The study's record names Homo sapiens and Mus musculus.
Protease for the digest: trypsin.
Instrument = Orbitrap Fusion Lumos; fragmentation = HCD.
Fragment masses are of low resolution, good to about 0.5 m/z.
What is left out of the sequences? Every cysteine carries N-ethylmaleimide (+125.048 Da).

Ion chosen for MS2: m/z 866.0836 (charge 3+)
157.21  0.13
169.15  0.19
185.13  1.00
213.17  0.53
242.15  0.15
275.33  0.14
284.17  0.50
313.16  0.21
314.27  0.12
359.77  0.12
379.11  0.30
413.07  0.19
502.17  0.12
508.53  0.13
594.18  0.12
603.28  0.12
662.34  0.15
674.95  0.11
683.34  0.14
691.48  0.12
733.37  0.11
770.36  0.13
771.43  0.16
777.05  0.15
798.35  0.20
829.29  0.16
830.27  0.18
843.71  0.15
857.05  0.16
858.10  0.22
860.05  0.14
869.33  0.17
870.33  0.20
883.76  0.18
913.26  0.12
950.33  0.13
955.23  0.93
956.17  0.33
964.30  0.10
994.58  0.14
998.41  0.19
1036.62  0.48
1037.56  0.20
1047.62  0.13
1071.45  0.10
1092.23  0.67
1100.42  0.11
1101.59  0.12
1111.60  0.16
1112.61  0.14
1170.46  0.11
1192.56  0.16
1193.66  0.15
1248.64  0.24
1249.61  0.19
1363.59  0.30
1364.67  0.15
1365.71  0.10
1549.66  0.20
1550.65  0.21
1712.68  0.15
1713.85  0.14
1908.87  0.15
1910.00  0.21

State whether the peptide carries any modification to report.
No.

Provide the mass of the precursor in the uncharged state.
2595.229 Da, which is the difference m/z − 1.00728 multiplied by 3.

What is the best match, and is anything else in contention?
VIALQYPVYWDHLEFCDGFR - near certain

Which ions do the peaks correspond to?
185.13 is a2, 955.23 is y14 2+, 213.17 is b2, 284.17 is b3, 1036.62 is y15 2+, 1363.59 is y10, 379.11 is y3, 1248.64 is y9, 1910.00 is y14 isotope, 1550.65 is y11 isotope, 1549.66 is y11, 998.41 is y7, 1249.61 is y9 isotope, 869.33 is y6, 1192.56 is y18 2+, 1111.60 is y8, 857.05 is y12 2+, 1908.87 is y14, 1712.68 is y12, 1364.67 is y10 isotope, 1713.85 is y12 isotope, 1112.61 is y8 isotope, 860.05 is p-H2O 3+, 157.21 is y1-H2O, 1047.62 is b9, 691.48 is y15 3+, 1100.42 is y16 2+ or b17-H2O 2+, 674.95 is b11 2+

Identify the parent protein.
Maspardin (SPG21, Q9NZD8, Homo sapiens), residues 73 to 92 (shared; other genes: 1).

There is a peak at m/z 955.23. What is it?
m/z 955.23 = y14 2+; the last 14 residues (PVYWDHLEFCDGFR), charge 2+.

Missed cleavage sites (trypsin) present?
Count: 0.